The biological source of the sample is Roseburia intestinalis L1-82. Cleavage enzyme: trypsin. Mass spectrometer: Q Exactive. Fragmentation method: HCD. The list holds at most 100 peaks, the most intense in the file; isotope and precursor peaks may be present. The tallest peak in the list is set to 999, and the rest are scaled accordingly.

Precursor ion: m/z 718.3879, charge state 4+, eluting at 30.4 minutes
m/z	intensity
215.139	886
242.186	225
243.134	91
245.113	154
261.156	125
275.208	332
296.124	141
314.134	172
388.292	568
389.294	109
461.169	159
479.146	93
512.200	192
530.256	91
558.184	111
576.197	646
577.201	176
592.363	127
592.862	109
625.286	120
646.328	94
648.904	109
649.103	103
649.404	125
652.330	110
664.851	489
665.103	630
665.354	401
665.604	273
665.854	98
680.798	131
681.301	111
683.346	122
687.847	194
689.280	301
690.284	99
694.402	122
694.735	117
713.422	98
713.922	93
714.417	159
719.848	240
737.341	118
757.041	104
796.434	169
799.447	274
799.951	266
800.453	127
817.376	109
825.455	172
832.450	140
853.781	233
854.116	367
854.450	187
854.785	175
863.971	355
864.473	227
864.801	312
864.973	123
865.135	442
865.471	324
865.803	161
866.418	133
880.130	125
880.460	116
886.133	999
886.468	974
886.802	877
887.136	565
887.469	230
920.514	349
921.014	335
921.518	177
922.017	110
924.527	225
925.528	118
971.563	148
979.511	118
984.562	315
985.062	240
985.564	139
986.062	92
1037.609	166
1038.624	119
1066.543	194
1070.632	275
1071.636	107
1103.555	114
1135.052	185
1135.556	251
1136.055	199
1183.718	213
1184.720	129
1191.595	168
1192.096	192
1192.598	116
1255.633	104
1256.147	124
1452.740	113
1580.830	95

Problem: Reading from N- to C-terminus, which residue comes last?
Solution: K = lysine.

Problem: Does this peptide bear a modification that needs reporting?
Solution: Yes. What should be reported: oxidation on M6.

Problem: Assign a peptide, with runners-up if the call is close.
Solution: {"TLPSEM(ox)DIKLEGDEIIVTRPNDLKK": "almost certain"}

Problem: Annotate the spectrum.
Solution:
b2 215.139
int. IK 242.186
int. LE 243.134
y2 275.208
int. PSE-H2O 296.124
int. PSE 314.134
y3 388.292
y3 iso1 389.294
int. PSEM(ox) 461.169
int. SEM(ox)D 479.146
int. PSEM(ox)D 576.197
int. PSEM(ox)D iso1 577.201
y10 2+ 592.363
y10 2+ iso1 592.862
y11 2+ 648.904
y11 2+ iso1 649.404
y23 4+ 664.851
y23 4+ iso1 665.103
y23 4+ iso2 665.354
y23 4+ iso3 665.604
int. PSEM(ox)DI 689.280
int. PSEM(ox)DI iso1 690.284
y18 3+ 694.402
y18 3+ iso1 694.735
y12 2+ 713.422
y12 2+ iso1 713.922
y6 714.417
y14 2+ 799.447
y14 2+ iso1 799.951
y14 2+ iso2 800.453
y22 3+ 853.781
y22 3+ iso1 854.116
y22 3+ iso2 854.450
y22 3+ iso3 854.785
y15 2+ 863.971
y15 2+ iso1 864.473
y15 2+ iso2 864.973
y23 3+ 886.133
y23 3+ iso1 886.468
y23 3+ iso2 886.802
y23 3+ iso3 887.136
y16 2+ 920.514
y16 2+ iso1 921.014
y16 2+ iso2 921.518
y16 2+ iso3 922.017
y8 971.563
y17 2+ 984.562
y17 2+ iso1 985.062
y17 2+ iso2 985.564
y17 2+ iso3 986.062
y9 1070.632
y9 iso1 1071.636
y10 1183.718
y10 iso1 1184.720
b11-H2O 1255.633